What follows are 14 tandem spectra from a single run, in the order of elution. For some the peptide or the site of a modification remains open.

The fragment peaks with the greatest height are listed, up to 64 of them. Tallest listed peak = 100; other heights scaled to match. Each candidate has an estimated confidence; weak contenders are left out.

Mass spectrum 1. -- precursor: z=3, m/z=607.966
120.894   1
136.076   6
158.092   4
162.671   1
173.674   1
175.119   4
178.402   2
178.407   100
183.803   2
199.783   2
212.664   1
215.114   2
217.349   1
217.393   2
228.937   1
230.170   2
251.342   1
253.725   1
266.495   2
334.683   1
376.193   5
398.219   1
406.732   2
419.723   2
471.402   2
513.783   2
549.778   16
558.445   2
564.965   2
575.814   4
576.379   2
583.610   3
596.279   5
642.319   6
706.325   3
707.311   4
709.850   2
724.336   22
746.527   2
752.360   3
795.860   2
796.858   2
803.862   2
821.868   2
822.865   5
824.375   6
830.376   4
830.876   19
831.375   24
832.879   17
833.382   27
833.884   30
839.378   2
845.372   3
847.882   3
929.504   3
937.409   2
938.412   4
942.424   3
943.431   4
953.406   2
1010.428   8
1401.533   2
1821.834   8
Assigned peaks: 175.119 y1 | 376.193 y4 | 596.279 y6 | 724.336 y7 | 953.406 y10 | 1010.428 y11 | 406.732 b4^2+ | 549.778 b8^2+ | 642.319 b10^2+ | 752.360 b12^2+ | 158.092 y1-17 | 215.114 y2-17 | 706.325 y7-18 | 707.311 y7-17 | 398.219 b4-17^2+ | 136.076 Y immonium
Putative peptide: [TMTpro]-SYSR[Methyl]GGGDQGYGSGR 85%

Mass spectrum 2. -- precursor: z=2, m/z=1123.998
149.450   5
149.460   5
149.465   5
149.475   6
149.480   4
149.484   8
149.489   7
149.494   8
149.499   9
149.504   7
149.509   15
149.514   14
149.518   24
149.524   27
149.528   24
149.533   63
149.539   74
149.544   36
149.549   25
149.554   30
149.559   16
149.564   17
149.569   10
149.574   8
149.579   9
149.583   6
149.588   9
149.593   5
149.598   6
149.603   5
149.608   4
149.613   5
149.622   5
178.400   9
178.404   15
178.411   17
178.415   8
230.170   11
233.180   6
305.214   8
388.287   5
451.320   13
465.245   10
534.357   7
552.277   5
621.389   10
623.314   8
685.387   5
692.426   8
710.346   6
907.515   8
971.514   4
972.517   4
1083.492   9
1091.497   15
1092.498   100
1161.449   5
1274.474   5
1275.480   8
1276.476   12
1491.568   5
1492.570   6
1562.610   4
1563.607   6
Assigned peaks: 451.320 y1 | 685.387 y3 | 971.514 y6 | 465.245 b1 | 552.277 b2 | 623.314 b3 | 710.346 b4 | 1274.474 b8 | 534.357 y2-64 | 621.389 y3-64 | 692.426 y4-64 | 907.515 y6-64 | 305.214 intact tag | 972.517 y6 isotope | 1275.480 b8 isotope | 1276.476 b8 2nd isotope
Putative peptide: [TMTpro]-C[Carbamidomethyl]SASC[Carbamidomethyl]C[Carbamidomethyl]EDSQASM[Oxidation]K[TMTpro] with an M+2 precursor 75%

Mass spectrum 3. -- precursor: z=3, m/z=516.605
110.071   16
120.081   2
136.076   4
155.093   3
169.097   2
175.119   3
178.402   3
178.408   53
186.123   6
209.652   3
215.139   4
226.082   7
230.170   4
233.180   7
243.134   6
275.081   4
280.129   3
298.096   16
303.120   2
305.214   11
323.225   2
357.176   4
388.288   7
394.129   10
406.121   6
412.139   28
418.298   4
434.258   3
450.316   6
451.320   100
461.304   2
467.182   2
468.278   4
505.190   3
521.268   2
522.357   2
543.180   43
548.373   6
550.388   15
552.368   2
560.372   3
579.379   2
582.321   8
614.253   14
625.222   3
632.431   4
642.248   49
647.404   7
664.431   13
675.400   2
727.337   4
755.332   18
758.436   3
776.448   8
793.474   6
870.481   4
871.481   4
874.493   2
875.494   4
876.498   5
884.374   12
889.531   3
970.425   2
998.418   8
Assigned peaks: 451.320 y1 | 550.388 y2 | 664.431 y3 | 793.474 y4 | 298.096 b2 | 412.139 b3 | 543.180 b4 | 642.248 b5 | 755.332 b6 | 884.374 b7 | 998.418 b8 | 647.404 y3-17 | 776.448 y4-17 | 889.531 y5-17 | 394.129 b3-18 | 625.222 b5-17 | 614.253 a5 | 727.337 a6 | 970.425 a8 | 215.139 internal LE-28 | 243.134 internal LE | 275.081 internal C[Carbamidomethyl]N | 357.176 internal LEN | 406.121 internal C[Carbamidomethyl]NM | 505.190 internal C[Carbamidomethyl]NMV | 110.071 H immonium | 305.214 intact tag
Putative peptide: HC[Carbamidomethyl]NMVLENVK[TMTpro] 99%

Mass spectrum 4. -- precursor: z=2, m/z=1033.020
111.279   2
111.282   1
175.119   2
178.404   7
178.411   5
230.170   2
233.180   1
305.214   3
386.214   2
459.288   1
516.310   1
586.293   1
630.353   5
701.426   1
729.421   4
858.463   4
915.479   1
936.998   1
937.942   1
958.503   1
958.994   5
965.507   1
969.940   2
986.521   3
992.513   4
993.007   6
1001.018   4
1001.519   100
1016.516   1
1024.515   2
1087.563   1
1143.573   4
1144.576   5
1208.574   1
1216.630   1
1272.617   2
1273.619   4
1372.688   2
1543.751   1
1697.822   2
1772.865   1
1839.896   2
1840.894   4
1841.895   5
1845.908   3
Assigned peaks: 175.119 y1 | 459.288 b2 | 516.310 b3 | 630.353 b4 | 729.421 b5 | 858.463 b6 | 915.479 b7 | 986.521 b8 | 1087.563 b9 | 386.214 y3-64 | 586.293 y5-64 | 1143.573 y11-64 | 1272.617 y12-64 | 701.426 a5 | 1001.018 parent-64^2+ | 305.214 intact tag | 1144.576 y11-64 isotope
Putative peptide: [TMTpro]-PGGNVEGATQSLAEQM[Oxidation]R 90%

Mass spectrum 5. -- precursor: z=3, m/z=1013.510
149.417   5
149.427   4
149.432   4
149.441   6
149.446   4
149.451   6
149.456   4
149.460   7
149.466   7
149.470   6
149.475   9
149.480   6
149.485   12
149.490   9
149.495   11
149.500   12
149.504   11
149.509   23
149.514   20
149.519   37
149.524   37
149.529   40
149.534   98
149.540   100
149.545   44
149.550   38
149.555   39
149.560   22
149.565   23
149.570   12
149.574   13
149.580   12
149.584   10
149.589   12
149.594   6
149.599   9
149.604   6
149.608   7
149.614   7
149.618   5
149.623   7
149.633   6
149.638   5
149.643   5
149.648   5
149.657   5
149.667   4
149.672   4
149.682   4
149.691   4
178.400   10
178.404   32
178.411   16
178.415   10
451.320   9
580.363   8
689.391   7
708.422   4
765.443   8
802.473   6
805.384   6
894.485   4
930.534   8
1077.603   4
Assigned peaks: 451.320 y1 | 580.363 y2 | 708.422 y3 | 765.443 y4 | 894.485 y5 | 689.391 b3 | 802.473 b4 | 930.534 b5 | 1077.603 b6
Putative peptide: [TMTpro]-QQQLQFSDQSFQSDTAEGQEK[TMTpro] with an M+1 precursor 85%

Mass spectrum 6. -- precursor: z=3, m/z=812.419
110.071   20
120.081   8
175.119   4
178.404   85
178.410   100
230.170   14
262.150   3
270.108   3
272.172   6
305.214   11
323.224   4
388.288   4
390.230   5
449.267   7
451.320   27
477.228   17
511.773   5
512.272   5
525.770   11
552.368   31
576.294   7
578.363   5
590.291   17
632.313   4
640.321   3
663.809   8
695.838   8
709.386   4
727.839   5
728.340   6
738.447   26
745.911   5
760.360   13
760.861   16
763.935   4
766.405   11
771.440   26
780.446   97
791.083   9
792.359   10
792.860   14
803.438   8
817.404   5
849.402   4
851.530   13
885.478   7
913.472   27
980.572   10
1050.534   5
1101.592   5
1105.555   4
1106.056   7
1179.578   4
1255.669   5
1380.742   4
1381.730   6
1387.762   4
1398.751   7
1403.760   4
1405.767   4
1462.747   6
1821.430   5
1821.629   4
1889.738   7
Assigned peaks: 451.320 y1 | 552.368 y2 | 738.447 y3 | 851.530 y4 | 980.572 y5 | 1255.669 y7 | 449.267 b2 | 709.386 b4 | 766.405 b5 | 913.472 b6 | 1050.534 b7 | 525.770 b7^2+ | 1179.578 b8 | 590.291 b8^2+ | 663.809 b9^2+ | 727.839 b10^2+ | 792.359 b11^2+ | 885.478 a6 | 110.071 H immonium | 120.081 F immonium | 305.214 intact tag | 728.340 b10^2+ isotope | 792.860 b11^2+ isotope
Putative peptide: [TMTpro]-SGPYGFHEM[Oxidation]QELWTK[TMTpro] with an M+1 precursor 99%

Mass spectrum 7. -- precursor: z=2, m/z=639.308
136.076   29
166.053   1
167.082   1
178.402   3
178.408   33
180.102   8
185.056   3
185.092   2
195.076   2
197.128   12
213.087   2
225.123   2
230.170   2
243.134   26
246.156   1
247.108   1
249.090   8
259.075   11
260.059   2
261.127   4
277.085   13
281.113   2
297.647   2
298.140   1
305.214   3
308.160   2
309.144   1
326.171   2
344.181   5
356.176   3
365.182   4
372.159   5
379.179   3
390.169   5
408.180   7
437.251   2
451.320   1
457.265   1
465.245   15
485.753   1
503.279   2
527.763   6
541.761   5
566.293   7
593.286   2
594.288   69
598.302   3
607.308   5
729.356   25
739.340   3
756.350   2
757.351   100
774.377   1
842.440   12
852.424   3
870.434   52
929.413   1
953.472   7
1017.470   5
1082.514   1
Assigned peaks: 408.180 y3 | 465.245 b1 | 594.288 b2 | 757.351 b3 | 870.434 b4 | 1017.470 b5 | 243.134 y2-18 | 344.181 y3-64 | 390.169 y3-18 | 457.265 y4-64 | 739.340 b3-18 | 852.424 b4-18 | 953.472 b5-64 | 1082.514 b6-64 | 437.251 a1 | 566.293 a2 | 729.356 a3 | 842.440 a4 | 607.308 parent-64^2+ | 249.090 internal M[Oxidation]E-28 | 259.075 internal M[Oxidation]E-18 | 261.127 internal LM[Oxidation] | 277.085 internal M[Oxidation]E | 136.076 Y immonium | 305.214 intact tag
Putative peptide: [TMTpro]-C[Carbamidomethyl]EYLM[Oxidation]EL 98%

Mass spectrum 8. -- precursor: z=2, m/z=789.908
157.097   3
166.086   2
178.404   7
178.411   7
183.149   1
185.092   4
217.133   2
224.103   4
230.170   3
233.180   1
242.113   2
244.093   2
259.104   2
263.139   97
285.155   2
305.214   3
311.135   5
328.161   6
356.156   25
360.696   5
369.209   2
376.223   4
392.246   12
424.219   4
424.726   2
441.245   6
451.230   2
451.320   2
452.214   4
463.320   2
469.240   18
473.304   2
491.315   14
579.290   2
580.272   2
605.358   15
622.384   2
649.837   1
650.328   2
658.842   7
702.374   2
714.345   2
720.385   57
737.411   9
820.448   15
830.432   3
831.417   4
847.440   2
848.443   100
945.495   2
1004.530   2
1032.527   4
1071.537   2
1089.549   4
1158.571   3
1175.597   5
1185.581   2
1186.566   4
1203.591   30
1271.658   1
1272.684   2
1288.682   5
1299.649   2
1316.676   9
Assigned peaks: 166.086 y1 | 263.139 y2 | 376.223 y3 | 392.246 b1 | 491.315 b2 | 605.358 b3 | 720.385 b4 | 848.443 b5 | 945.495 b6 | 1032.527 b7 | 1089.549 b8 | 1203.591 b9 | 1316.676 b10 | 714.345 y7-17 | 473.304 b2-18 | 702.374 b4-18 | 830.432 b5-18 | 831.417 b5-17 | 1071.537 b8-18 | 1185.581 b9-18 | 1186.566 b9-17 | 1299.649 b10-17 | 463.320 a2 | 820.448 a5 | 1004.530 a7 | 1175.597 a9 | 1288.682 a10 | 157.097 internal PS-28 | 185.092 internal PS | 224.103 internal PSG-18 | 242.113 internal PSG | 244.093 internal DQ | 259.104 internal SGN | 285.155 internal GNL | 356.156 internal PSGN | 469.240 internal PSGNL | 305.214 intact tag
Putative peptide: [TMTpro]-SVNDQPSGNLPF 99%

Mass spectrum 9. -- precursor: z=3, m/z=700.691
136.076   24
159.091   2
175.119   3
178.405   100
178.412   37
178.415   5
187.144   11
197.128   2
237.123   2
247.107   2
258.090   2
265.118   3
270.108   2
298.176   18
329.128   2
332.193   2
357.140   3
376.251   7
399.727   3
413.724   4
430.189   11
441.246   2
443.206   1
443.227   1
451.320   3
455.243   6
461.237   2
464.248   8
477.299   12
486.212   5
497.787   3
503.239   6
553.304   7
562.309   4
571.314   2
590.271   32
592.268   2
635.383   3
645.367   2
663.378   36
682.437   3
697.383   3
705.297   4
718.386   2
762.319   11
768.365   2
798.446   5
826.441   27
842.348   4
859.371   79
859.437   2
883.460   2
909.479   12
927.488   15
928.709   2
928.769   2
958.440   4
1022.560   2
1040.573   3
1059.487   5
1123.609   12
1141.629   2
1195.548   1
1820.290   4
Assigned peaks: 175.119 y1 | 503.239 y4 | 590.271 y5 | 705.297 y6 | 762.319 y7 | 859.371 y8 | 430.189 y8^2+ | 958.440 y9 | 1059.487 y10 | 376.251 b1 | 477.299 b2 | 663.378 b3 | 826.441 b4 | 927.488 b5 | 1040.573 b6 | 1141.629 b7 | 486.212 y4-17 | 842.348 y8-17 | 645.367 b3-18 | 909.479 b5-18 | 1022.560 b6-18 | 1123.609 b7-18 | 635.383 a3 | 798.446 a4 | 197.128 internal VP | 237.123 internal YT-28 | 247.107 internal YT-18 | 258.090 internal PC[Carbamidomethyl] | 265.118 internal YT | 270.108 internal PGD | 298.176 internal TVP | 329.128 internal PC[Carbamidomethyl]A | 357.140 internal PGDS | 136.076 Y immonium | 159.091 W immonium
Putative peptide: [TMTpro]-ATWYTLTVPGDSPC[Carbamidomethyl]AR with an M+1 precursor 99%

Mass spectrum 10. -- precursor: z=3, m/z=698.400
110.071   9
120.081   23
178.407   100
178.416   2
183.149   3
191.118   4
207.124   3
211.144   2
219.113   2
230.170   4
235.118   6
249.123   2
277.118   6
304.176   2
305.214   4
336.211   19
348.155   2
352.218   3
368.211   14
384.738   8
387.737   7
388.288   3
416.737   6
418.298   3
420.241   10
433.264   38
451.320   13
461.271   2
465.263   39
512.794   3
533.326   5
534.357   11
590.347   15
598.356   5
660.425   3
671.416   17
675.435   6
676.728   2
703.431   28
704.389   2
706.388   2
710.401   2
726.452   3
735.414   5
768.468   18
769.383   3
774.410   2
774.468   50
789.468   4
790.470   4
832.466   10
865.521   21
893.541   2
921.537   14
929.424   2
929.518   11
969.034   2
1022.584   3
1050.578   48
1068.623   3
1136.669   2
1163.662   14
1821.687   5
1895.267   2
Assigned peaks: 451.320 y1 | 598.356 y2 | 735.414 y3 | 368.211 y3^2+ | 832.466 y4 | 416.737 y4^2+ | 929.518 y5 | 465.263 y5^2+ | 420.241 b1 | 533.326 b2 | 590.347 b3 | 703.431 b4 | 774.468 b5 | 921.537 b6 | 1050.578 b7 | 1163.662 b8 | 534.357 y2-64 | 671.416 y3-64 | 336.211 y3-64^2+ | 768.468 y4-64 | 384.738 y4-64^2+ | 865.521 y5-64 | 433.264 y5-64^2+ | 675.435 a4 | 893.541 a6 | 1022.584 a7 | 676.728 parent-64^3+ | 183.149 internal IP-28 | 191.118 internal AF-28 | 207.124 internal PH-28 | 211.144 internal IP | 219.113 internal AF | 235.118 internal PH | 249.123 internal FE-28 | 277.118 internal FE | 348.155 internal AFE | 110.071 H immonium | 120.081 F immonium | 305.214 intact tag
Putative peptide: [TMTpro]-DLGLAFEIPPHM[Oxidation]K[TMTpro] with an M+1 precursor 99%

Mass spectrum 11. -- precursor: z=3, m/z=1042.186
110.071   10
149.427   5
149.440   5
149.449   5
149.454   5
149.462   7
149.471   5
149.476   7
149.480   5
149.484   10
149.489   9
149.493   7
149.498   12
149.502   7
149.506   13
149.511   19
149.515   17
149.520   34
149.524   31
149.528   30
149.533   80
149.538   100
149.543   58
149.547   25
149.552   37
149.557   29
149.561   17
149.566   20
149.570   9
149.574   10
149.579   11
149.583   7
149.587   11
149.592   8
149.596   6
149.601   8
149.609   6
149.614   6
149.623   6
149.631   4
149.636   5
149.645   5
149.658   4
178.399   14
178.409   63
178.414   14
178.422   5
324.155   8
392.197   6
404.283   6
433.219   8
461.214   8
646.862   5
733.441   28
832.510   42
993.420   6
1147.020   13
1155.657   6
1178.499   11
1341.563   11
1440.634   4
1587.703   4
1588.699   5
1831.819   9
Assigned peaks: 993.420 y9 | 1178.499 y11 | 1341.563 y12 | 1440.634 y13 | 1587.703 y14 | 1831.819 y16 | 404.283 b1 | 733.441 b4 | 832.510 b5 | 1155.657 b8 | 646.862 b9^2+ | 110.071 H immonium | 1588.699 y14 isotope
Putative peptide: [TMTpro]-VSIEVPPEHPFFVYGQGWSSC[Carbamidomethyl]SPGR with an M+1 precursor 90%

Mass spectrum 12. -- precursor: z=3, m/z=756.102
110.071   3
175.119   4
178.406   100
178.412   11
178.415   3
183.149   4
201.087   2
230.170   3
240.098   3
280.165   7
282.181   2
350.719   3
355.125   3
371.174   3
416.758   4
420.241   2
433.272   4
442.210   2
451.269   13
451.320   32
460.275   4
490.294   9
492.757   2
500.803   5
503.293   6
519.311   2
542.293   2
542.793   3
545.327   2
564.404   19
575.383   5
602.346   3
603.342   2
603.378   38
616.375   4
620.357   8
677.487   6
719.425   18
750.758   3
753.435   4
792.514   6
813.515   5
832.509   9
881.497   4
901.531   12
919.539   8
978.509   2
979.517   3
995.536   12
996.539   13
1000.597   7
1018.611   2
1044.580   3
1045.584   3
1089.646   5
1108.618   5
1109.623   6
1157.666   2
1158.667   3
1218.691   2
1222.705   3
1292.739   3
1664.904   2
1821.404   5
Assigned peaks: 175.119 y1 | 503.293 y5 | 616.375 y6 | 753.435 y7 | 881.497 y8 | 995.536 y9 | 1108.618 y10 | 1292.739 y12 | 433.272 b1 | 490.294 b2 | 603.378 b3 | 813.515 b5 | 1044.580 b7 | 1157.666 b8 | 978.509 y9-17 | 602.346 y11-18^2+ | 575.383 a3 | 371.174 internal PLC[Carbamidomethyl] | 442.210 internal PLC[Carbamidomethyl]A | 110.071 H immonium | 979.517 y9-17 isotope | 996.539 y9 isotope | 1045.584 b7 isotope | 1109.623 y10 isotope | 1158.667 b8 isotope
Putative peptide: [TMTpro]-QGIPLC[Carbamidomethyl]ALINQHLSGLAR with an M+1 precursor 99%

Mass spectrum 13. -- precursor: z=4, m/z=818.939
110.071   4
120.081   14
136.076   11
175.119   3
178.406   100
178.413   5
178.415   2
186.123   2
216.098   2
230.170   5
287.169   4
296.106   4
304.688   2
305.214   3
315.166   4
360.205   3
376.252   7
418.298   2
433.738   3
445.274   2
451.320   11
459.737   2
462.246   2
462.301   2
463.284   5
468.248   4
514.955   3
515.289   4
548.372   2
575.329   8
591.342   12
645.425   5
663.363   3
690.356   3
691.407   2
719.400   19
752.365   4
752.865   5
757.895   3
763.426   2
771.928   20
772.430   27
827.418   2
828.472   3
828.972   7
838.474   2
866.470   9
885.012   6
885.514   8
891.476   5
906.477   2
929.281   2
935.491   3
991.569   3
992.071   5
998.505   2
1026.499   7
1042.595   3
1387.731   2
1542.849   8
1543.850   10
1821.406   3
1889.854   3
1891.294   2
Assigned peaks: 175.119 y1 | 462.246 y3 | 575.329 y4 | 690.356 y5 | 827.418 y6 | 1542.849 y9 | 771.928 y9^2+ | 514.955 y9^3+ | 828.472 y10^2+ | 885.012 y11^2+ | 991.569 y13^2+ | 376.252 b1 | 463.284 b2 | 591.342 b3 | 719.400 b4 | 866.470 b5 | 1026.499 b6 | 445.274 b2-18 | 691.407 a4 | 838.474 a5 | 998.505 a6 | 315.166 internal TNV | 110.071 H immonium | 120.081 F immonium | 136.076 Y immonium | 305.214 intact tag | 515.289 y9^3+ isotope | 772.430 y9^2+ isotope | 828.972 y10^2+ isotope | 885.514 y11^2+ isotope | 992.071 y13^2+ isotope | 1543.850 y9 isotope
Putative peptide: [TMTpro]-ASQQFC[Carbamidomethyl]YTNVLIPK[TMTpro]WHDIWTR with an M+1 precursor 98%

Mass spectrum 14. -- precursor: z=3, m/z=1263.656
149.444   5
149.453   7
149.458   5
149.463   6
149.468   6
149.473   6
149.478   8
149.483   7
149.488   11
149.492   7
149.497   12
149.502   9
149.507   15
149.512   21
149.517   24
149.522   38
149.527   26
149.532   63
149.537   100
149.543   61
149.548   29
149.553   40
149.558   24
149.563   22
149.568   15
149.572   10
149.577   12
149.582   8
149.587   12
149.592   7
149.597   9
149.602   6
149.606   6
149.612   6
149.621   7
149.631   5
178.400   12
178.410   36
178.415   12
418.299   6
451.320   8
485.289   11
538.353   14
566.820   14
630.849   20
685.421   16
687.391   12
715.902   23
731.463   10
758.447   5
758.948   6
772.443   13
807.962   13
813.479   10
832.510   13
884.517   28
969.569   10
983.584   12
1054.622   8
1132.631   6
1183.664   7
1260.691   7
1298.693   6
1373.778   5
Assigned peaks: 451.320 y1 | 538.353 y2 | 685.421 y3 | 813.479 y4 | 884.517 y5 | 983.584 y6 | 1054.622 y7 | 1183.664 y8 | 1298.693 y9 | 418.299 b1 | 731.463 b4 | 832.510 b5 | 969.569 b6 | 485.289 b6^2+ | 1132.631 b7 | 566.820 b7^2+ | 1260.691 b8 | 630.849 b8^2+ | 1373.778 b9 | 687.391 b9^2+ | 715.902 b10^2+ | 772.443 b11^2+ | 807.962 b12^2+
Putative peptide: [TMTpro]-LLAETHYQLGLAYGYNSQYDEAVAQFSK[TMTpro] with an M+1 precursor 98%

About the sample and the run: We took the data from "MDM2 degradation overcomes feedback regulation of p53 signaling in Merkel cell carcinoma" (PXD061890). Species of origin: Homo sapiens. Peptides were generated by digestion with trypsin. Mass spectrometer: Orbitrap Fusion Lumos. Fragmentation method: HCD.